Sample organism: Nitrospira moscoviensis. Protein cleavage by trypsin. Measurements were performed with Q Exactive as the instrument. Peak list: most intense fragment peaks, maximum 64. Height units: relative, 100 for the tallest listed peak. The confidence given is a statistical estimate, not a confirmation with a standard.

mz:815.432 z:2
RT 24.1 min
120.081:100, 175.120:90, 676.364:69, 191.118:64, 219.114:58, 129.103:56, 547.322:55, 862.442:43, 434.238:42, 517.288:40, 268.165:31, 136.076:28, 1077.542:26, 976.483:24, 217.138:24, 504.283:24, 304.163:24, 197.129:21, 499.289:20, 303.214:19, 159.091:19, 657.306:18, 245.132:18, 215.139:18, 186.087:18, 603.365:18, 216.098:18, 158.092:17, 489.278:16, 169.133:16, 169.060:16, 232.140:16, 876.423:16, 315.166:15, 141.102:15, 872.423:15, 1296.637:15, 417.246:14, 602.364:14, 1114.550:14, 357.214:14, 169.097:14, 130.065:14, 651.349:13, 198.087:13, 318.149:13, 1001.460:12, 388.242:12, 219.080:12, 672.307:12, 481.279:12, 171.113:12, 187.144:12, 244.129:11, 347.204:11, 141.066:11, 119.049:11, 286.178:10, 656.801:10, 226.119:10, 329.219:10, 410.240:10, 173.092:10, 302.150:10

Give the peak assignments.
y1 at 175.12; y2 at 232.14; y3 at 388.24; y4 at 517.29; b2 at 215.14; b3 at 286.18; b4 at 357.21; b6 at 499.29; y1-NH3 at 158.09; y6-NH3 at 672.31; y8-NH3 at 872.42; y9-NH3 at 1001.46; y10-NH3 at 1114.55; b2-H2O at 197.13; b3-H2O at 268.17; b5-H2O at 410.24; b6-H2O at 481.28; a2 at 187.14; a4 at 329.22; int. TAA-H2O at 226.12; int. TAA at 244.13; int. TAAA at 315.17

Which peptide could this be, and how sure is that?
LTAAAALESIGDERGR
Match probability: 0.99
Other candidates: none close

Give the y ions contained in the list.
y1, y2, y3 and y4.

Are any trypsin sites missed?
Missed cleavages: 1; C-terminal to R14.

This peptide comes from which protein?
HEAT repeat domain-containing protein (NITMOv2_1179, A0A0K2G9J4), residues 222 to 237.

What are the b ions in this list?
b2, b3, b4 and b6.